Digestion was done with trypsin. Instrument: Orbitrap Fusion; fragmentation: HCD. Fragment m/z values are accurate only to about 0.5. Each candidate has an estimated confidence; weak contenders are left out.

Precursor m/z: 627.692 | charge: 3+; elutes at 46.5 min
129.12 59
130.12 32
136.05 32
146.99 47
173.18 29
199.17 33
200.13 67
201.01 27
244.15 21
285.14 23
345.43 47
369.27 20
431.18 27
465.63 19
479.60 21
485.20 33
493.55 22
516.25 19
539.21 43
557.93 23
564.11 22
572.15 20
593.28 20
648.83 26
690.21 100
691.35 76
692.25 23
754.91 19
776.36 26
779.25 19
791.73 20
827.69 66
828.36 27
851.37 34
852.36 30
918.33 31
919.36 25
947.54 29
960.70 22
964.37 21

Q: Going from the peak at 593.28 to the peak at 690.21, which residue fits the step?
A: Difference 96.93, in line with proline (P) (residue mass 97.05).

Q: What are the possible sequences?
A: NLPPSGTVPASGIPPHVIK (0.99)

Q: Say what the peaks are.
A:
* 129.12 = y1-H2O
* 146.99 = y1
* 200.13 = a2
* 593.28 = y5
* 690.21 = y6
* 779.25 = y16(2+)
* 827.69 = y17(2+)
* 947.54 = y9